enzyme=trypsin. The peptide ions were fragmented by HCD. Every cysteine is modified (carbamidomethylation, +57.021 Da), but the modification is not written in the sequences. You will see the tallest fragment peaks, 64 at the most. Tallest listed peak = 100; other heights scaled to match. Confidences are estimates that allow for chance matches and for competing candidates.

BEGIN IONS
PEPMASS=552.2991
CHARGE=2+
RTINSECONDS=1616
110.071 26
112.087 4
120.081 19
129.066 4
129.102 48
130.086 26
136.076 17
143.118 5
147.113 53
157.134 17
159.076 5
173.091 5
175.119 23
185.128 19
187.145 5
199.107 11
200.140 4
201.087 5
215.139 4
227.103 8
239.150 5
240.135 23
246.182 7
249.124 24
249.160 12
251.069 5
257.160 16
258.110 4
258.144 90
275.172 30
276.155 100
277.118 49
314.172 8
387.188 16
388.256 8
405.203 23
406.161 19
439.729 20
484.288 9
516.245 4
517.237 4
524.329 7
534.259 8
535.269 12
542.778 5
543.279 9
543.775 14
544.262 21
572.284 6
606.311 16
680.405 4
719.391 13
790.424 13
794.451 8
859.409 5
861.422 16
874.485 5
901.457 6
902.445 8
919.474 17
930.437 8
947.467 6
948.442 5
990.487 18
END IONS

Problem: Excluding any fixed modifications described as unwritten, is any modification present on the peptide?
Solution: None.

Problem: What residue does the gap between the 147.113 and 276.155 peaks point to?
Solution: The separation is 129.042, consistent with glutamate (E) at residue mass 129.043.

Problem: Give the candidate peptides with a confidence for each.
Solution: LAEALASATEK
Estimated probability: 99%

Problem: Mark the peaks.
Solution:
y1-H2O 129.10
y1-NH3 130.09
y1 147.11
a2 157.13
b2 185.13
y2-H2O 258.14
y2 276.16
b3 314.17
y5 535.27
y6 606.31
y7 719.39
y8 790.42
y9-H2O 901.46
y9-NH3 902.45
y9 919.47

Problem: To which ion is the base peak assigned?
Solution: The peak at m/z 276.155 is y2: the last 2 residues (EK), charge 1+.

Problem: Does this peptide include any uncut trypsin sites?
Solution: No.

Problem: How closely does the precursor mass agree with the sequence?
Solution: Error -3.0 ppm vs. calculated m/z 552.3008.

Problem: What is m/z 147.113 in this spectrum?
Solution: The ion at m/z 147.113 is y1, corresponding to the last residue (K), charge 1+.